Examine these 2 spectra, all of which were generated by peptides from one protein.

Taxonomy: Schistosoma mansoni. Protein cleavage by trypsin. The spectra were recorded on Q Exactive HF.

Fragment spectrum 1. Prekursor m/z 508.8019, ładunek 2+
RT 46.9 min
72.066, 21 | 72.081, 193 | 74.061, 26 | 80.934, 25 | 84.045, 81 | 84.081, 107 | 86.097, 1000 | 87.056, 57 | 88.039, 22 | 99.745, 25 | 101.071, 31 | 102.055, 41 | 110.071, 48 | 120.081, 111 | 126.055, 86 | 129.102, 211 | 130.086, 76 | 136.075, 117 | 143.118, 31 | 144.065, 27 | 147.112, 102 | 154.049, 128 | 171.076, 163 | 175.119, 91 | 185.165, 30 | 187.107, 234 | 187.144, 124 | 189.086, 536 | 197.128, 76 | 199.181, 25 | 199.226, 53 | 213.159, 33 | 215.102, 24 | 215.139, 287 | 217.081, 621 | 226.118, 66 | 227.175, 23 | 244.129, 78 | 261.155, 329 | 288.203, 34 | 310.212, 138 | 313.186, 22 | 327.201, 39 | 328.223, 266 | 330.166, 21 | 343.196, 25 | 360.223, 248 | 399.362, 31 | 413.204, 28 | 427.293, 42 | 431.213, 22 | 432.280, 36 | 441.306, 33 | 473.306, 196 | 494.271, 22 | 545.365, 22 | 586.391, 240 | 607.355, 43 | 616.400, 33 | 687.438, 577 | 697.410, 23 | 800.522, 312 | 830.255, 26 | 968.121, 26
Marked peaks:
m/z 147.11: y1+ +K
m/z 261.16: y2+ +N
m/z 360.22: y3+ +V
m/z 473.31: y4+ +L
m/z 586.39: y5+ +L
m/z 687.44: y6+ +T
m/z 800.52: y7+ +I
m/z 217.08: b2+ +SE
m/z 330.17: b3+ +I
m/z 431.21: b4+ +T
m/z 129.10: y1-H2O+
m/z 130.09: y1-NH3+
m/z 244.13: y2-NH3+
m/z 343.20: y3-NH3+
m/z 413.20: b4-H2O+
m/z 189.09: a2+
m/z 185.17: int. LV-CO
m/z 187.14: int. IT-CO
m/z 197.13: int. IT-H2O
m/z 199.18: int. LL-CO
m/z 213.16: int. LV
m/z 215.14: int. IT
m/z 227.18: int. LL
m/z 310.21: int. ITL-H2O
m/z 327.20: int. LVN
m/z 328.22: int. ITL
m/z 427.29: int. TLLV
m/z 441.31: int. ITLL
m/z 72.08: imm. V
m/z 74.06: imm. T
m/z 84.05: imm. E-H2O
m/z 84.08: imm. K-NH3
m/z 86.10: imm. L/I
m/z 87.06: imm. N
m/z 102.06: imm. E
Assignment: SEITLLVNK
Conf.: 0.99

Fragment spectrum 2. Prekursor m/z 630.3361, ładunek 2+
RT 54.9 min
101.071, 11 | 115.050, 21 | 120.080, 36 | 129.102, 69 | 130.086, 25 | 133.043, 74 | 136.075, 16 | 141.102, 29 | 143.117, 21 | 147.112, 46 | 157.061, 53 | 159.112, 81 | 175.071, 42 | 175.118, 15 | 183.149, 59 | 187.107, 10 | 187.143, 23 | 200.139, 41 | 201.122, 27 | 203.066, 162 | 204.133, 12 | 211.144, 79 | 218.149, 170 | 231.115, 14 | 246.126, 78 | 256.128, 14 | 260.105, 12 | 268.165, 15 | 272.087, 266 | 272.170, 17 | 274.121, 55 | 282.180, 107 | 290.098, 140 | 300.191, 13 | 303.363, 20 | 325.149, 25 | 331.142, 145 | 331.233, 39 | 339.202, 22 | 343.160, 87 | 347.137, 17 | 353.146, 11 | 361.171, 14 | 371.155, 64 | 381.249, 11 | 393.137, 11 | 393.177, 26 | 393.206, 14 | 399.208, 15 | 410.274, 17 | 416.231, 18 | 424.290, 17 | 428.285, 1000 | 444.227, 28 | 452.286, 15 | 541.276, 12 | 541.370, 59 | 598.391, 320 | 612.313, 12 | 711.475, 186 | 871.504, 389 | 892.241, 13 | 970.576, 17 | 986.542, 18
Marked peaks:
m/z 147.11: y1+ +K
m/z 218.15: y2+ +A
m/z 331.23: y3+ +L
m/z 428.29: y4+ +P
m/z 541.37: y5+ +I
m/z 598.39: y6+ +G
m/z 711.48: y7+ +L
m/z 871.50: y8+ +C[+57.0215]
m/z 970.58: y9+ +V
m/z 203.07: b2+ +SD
m/z 290.10: b3+ +S
m/z 129.10: y1-H2O+
m/z 130.09: y1-NH3+
m/z 200.14: y2-H2O+
m/z 201.12: y2-NH3+
m/z 410.27: y4-H2O+
m/z 272.09: b3-H2O+
m/z 371.16: b4-H2O+
m/z 175.07: a2+
m/z 159.11: int. SV-CO
m/z 183.15: int. IP-CO
m/z 187.11: int. SV
m/z 211.14: int. IP
m/z 246.13: int. C[+57.0215]L-CO
m/z 260.11: int. VC[+57.0215]
m/z 268.17: int. GIP
m/z 274.12: int. C[+57.0215]L
m/z 282.18: int. PLA
m/z 331.14: int. C[+57.0215]LG
m/z 347.14: int. SVC[+57.0215]
m/z 381.25: int. LGIP
m/z 444.23: int. C[+57.0215]LGI
m/z 133.04: imm. C(cam)
Assignment: SDSVC[+57.0215]LGIPLAK
Conf.: 0.99

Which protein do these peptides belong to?
Transmembrane 9 superfamily member (A0A3Q0KRR9).

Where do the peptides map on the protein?
SEITLLVNK (45-53), SDSVCLGIPLAK (174-185).

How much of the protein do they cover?
In residues: 21 of 651, or 3%.